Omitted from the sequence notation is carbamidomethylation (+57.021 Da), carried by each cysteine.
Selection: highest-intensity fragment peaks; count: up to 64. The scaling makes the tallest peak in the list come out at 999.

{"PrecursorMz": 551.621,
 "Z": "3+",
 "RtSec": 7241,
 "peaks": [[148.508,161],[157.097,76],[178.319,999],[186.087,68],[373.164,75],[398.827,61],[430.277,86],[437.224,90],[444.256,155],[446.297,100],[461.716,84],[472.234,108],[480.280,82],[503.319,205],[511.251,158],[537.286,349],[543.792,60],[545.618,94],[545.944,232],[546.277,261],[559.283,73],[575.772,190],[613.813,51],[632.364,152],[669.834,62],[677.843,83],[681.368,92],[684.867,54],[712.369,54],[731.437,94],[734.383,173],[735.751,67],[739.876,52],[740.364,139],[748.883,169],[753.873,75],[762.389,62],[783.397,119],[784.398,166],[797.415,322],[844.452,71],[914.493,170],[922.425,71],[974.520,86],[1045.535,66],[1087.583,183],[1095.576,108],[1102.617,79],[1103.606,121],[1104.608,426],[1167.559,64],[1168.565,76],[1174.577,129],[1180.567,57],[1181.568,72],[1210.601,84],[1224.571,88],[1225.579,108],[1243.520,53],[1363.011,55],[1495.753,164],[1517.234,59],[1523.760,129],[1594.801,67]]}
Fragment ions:
186.087 → b2
444.256 → c4
480.280 → z4
545.618 → precursor-H2O+++
545.944 → precursor-NH3+++
546.277 → precursor-NH3+++ iso1
559.283 → c5
613.813 → y10++
669.834 → z11++
677.843 → y11++
734.383 → y12++
739.876 → b13++
740.364 → z6
783.397 → z13++
914.493 → c8
1045.535 → c9
1095.576 → z9
1174.577 → c10
1210.601 → z10
1495.753 → c13
Peptide call: ANLQDLLEMELAHR [secure, 99%]
Modified residues: none
Chemical formula: C70H117N21O23S
Monoisotopic mass: 1651.8352 Da
Share of listed intensity explained: 28%
Bond coverage: 9 of 13
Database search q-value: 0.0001
Neutral mass: 1651.841 Da
Residues the ladder does not order: L6-E8, L11-H13

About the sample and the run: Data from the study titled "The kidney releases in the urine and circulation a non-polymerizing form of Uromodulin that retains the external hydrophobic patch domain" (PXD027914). Sample details: organism: Homo sapiens; method: Orbitrap Fusion Lumos, trypsin digest, EThcD. The protease here was trypsin. Fragmented using EThcD.